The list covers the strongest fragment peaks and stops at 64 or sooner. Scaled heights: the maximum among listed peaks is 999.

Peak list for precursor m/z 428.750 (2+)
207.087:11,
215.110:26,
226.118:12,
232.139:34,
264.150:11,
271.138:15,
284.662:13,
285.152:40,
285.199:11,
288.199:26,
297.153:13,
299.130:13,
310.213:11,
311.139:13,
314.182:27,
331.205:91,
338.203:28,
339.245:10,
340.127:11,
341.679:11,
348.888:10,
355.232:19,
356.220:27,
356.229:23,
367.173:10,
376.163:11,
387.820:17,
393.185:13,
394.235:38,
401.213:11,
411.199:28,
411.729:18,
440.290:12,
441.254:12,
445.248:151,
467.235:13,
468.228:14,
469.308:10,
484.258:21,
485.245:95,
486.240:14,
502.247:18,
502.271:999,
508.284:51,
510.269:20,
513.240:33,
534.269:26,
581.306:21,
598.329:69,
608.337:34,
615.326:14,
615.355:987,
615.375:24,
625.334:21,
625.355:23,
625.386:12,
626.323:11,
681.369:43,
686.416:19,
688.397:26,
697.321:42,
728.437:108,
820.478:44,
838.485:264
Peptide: QLLGNVGR
P(correct): 99%
Close rivals: nothing close
PTMs: none
Molecular formula: C36H65N13O11
Share of listed intensity explained: 72%
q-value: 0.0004
Organism: Caulobacter vibrioides
Residues whose order the peaks leave open: G7-R8
Explained peaks:
- 502.27: y(5)
- 615.36: y(6)
- 445.25: y(4)
- 728.44: y(7)
- 485.25: y(5)-17
- 331.21: y(3)
- 598.33: y(6)-17
- 508.28: b(5)-18
- 285.15: int. LGN
- 232.14: y(2)
- 608.34: b(6)-17
- 338.20: b(3)-17
- 314.18: y(3)-17
- 215.11: y(2)-17
- 625.36: b(6)
- 355.23: b(3)
- 271.14: int. GNV

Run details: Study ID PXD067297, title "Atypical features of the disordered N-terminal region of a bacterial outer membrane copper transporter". Derived from Caulobacter vibrioides NA1000. Conditions of this sample: strain: NA1000; medium: PYE. The digest was prepared with trypsin. The instrument in this experiment was timsTOF Pro.